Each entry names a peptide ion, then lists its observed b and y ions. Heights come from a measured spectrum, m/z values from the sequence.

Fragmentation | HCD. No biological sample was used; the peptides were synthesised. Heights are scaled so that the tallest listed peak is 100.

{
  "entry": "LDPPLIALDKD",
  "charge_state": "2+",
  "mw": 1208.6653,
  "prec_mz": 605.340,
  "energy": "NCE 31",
  "peak_list": [[229.118, 5, "b2+"], [262.140, 3, "y2+"], [377.167, 1, "y3+"], [442.758, 7, "y8++"], [491.284, 100, "y9++"], [561.288, 3, "y5+"], [674.372, 2, "y6+"], [720.429, 8, "b7+"], [787.456, 2, "y7+"], [884.509, 8, "y8+"], [981.562, 10, "y9+"]]
}

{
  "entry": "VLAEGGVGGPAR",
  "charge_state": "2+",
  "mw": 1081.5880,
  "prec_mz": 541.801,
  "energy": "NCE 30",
  "peak_list": [[175.119, 7, "y1+"], [213.160, 50, "b2+"], [284.197, 13, "b3+"], [343.209, 2, "y3+"], [400.230, 6, "y4+"], [413.239, 4, "b4+"], [435.725, 3, "y10++"], [457.252, 39, "y5+"], [492.267, 6, "y11++"], [527.282, 4, "b6+"], [556.320, 5, "y6+"], [613.342, 14, "y7+"], [670.363, 62, "y8+"], [799.406, 39, "y9+"], [870.443, 100, "y10+"], [983.527, 5, "y11+"]]
}

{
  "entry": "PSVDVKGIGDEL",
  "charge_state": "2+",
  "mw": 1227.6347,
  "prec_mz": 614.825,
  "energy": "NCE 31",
  "peak_list": [[132.102, 24, "y1+"], [185.092, 100, "b2+"], [261.145, 15, "y2+"], [284.160, 28, "b3+"], [376.171, 3, "y3+"], [398.732, 4, "b8++"], [399.187, 77, "b4+"], [433.193, 10, "y4+"], [484.756, 42, "b10++"], [498.256, 39, "b5+"], [546.277, 6, "y5+"], [549.277, 54, "b11++"], [603.298, 27, "y6+"], [626.351, 16, "b6+"], [683.372, 17, "b7+"], [731.393, 48, "y7+"], [796.456, 28, "b8+"], [830.462, 51, "y8+"], [853.478, 12, "b9+"], [945.489, 71, "y9+"], [968.505, 21, "b10+"], [1044.557, 63, "y10+"], [1097.547, 21, "b11+"], [1131.589, 91, "y11+"]]
}

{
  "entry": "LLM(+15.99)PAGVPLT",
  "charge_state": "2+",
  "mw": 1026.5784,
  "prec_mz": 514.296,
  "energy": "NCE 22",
  "peak_list": [[120.066, 20, "y1+"], [227.175, 4, "b2+"], [233.150, 4, "y2+"], [330.202, 69, "y3+"], [374.211, 10, "b3+"], [429.271, 3, "y4+"], [486.292, 2, "y5+"], [542.301, 5, "b5+"], [599.322, 5, "b6+"], [654.382, 6, "y7+"], [698.391, 100, "b7+"], [795.443, 4, "b8+"], [801.417, 2, "y8+"], [908.527, 19, "b9+"]]
}

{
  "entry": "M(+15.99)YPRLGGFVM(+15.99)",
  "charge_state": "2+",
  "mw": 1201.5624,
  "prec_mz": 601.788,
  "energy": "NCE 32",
  "peak_list": [[166.053, 100, "y1+"], [265.122, 28, "y2+"], [311.106, 7, "b2+"], [396.197, 1, "b7++"], [412.190, 1, "y3+"], [446.739, 3, "y8++"], [469.731, 2, "b8++"], [564.260, 3, "b4+"], [677.344, 2, "b5+"], [734.365, 2, "b6+"], [791.387, 15, "b7+"], [795.418, 2, "y7+"], [892.471, 51, "y8+"], [938.455, 47, "b8+"], [1037.524, 36, "b9+"], [1055.534, 3, "y9+"]]
}

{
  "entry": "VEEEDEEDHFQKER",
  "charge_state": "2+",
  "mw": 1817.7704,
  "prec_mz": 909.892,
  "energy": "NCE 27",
  "peak_list": [[175.119, 24, "y1+"], [229.118, 24, "b2+"], [304.162, 19, "y2+"], [358.161, 16, "b3+"], [432.257, 17, "y3+"], [487.203, 18, "b4+"], [560.315, 30, "y4+"], [602.230, 18, "b5+"], [609.281, 37, "y9++"], [666.794, 40, "y10++"], [707.383, 40, "y5+"], [731.316, 36, "y11++"], [795.837, 96, "y12++"], [844.442, 100, "y6+"], [860.358, 44, "y13++"], [959.469, 41, "y7+"], [975.343, 35, "b8+"], [1088.512, 19, "y8+"], [1112.401, 20, "b9+"], [1217.555, 26, "y9+"], [1259.470, 14, "b10+"], [1332.582, 19, "y10+"], [1387.528, 24, "b11+"], [1461.624, 13, "y11+"], [1515.623, 17, "b12+"], [1590.667, 19, "y12+"]]
}

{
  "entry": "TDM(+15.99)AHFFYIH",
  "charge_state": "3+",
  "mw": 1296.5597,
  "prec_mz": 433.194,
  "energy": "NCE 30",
  "peak_list": [[156.077, 100, "y1+"], [217.082, 8, "b2+"], [269.161, 16, "y2+"], [286.610, 2, "b5++"], [363.684, 1, "y5++"], [432.224, 27, "y3+"], [467.732, 7, "y7++"], [541.250, 6, "y8++"], [572.213, 2, "b5+"], [579.293, 12, "y4+"], [598.763, 13, "y9++"], [719.282, 2, "b6+"], [726.361, 12, "y5+"], [863.420, 6, "y6+"], [866.350, 2, "b7+"], [934.457, 2, "y7+"]]
}

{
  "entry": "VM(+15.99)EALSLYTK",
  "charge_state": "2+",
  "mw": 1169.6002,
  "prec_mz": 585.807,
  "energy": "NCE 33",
  "peak_list": [[147.113, 21, "y1+"], [247.111, 66, "b2+"], [248.160, 43, "y2+"], [376.154, 25, "b3+"], [411.224, 47, "y3+"], [447.191, 12, "b4+"], [524.308, 22, "y4+"], [536.273, 22, "y9++"], [560.275, 3, "b5+"], [611.340, 51, "y5+"], [647.307, 4, "b6+"], [724.424, 44, "y6+"], [760.391, 5, "b7+"], [795.461, 54, "y7+"], [924.504, 100, "y8+"], [1071.539, 13, "y9+"]]
}

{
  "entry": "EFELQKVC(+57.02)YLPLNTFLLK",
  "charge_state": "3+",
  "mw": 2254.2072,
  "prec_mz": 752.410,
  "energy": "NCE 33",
  "peak_list": [[147.113, 9, "y1+"], [260.197, 7, "y2+"], [277.118, 9, "b2+"], [373.281, 5, "y3+"], [388.203, 2, "b6++"], [406.161, 6, "b3+"], [473.292, 24, "y8++"], [519.245, 2, "b4+"], [520.349, 5, "y4+"], [621.397, 5, "y5+"], [647.304, 4, "b5+"], [735.440, 17, "y6+"], [775.398, 5, "b6+"], [804.963, 3, "y13++"], [848.524, 13, "y7+"], [874.467, 6, "b7+"], [945.577, 100, "y8+"], [990.055, 2, "y16++"], [998.516, 1, "b16++"], [1034.498, 8, "b8+"], [1058.661, 7, "y9+"], [1197.561, 6, "b9+"], [1221.724, 3, "y10+"], [1381.755, 5, "y11+"], [1480.823, 3, "y12+"]]
}

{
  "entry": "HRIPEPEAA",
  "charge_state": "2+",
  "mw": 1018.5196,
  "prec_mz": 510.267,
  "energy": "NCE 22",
  "peak_list": [[161.092, 13, "y2+"], [294.167, 4, "b2+"], [317.177, 1, "b5++"], [365.703, 6, "b6++"], [387.187, 23, "y4+"], [407.251, 9, "b3+"], [430.225, 58, "b7++"], [465.743, 100, "b8++"], [516.230, 1, "y5+"], [613.283, 7, "y6+"], [633.347, 31, "b5+"], [726.367, 4, "y7+"], [859.442, 16, "b7+"], [882.468, 2, "y8+"]]
}

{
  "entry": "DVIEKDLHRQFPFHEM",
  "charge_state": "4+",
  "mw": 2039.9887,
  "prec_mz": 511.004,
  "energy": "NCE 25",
  "peak_list": [[150.058, 3, "y1+"], [215.103, 10, "b2+"], [279.101, 2, "y2+"], [410.194, 2, "y9+++"], [447.889, 18, "y10+++"], [461.246, 2, "b11+++"], [528.930, 4, "y12+++"], [546.258, 1, "y8++"], [571.944, 11, "y13+++"], [588.306, 10, "b14+++"], [609.638, 100, "y14+++"], [614.788, 2, "y9++"], [631.320, 3, "b15+++"], [642.661, 3, "y15+++"], [660.281, 3, "y5+"], [671.330, 1, "y10++"], [691.365, 1, "b11++"], [700.351, 6, "b6+"], [728.843, 2, "y11++"], [792.891, 5, "y12++"], [813.435, 3, "b7+"], [857.412, 2, "y13++"]]
}

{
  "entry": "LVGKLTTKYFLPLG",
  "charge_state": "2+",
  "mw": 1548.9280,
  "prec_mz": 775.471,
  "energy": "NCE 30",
  "peak_list": [[189.123, 6, "y2+"], [213.160, 11, "b2+"], [270.181, 2, "b3+"], [286.176, 100, "y3+"], [398.276, 6, "b4+"], [399.260, 8, "y4+"], [511.360, 10, "b5+"], [576.345, 2, "b10++"], [612.408, 4, "b6+"], [632.887, 3, "b11++"], [669.395, 3, "y12++"], [681.413, 5, "b12++"], [713.456, 3, "b7+"], [718.929, 1, "y13++"], [737.955, 2, "b13++"], [837.487, 2, "y7+"], [841.551, 3, "b8+"], [938.535, 2, "y8+"], [1004.614, 3, "b9+"], [1039.582, 4, "y9+"], [1151.682, 8, "b10+"], [1152.666, 8, "y10+"], [1264.766, 26, "b11+"], [1337.783, 3, "y12+"]]
}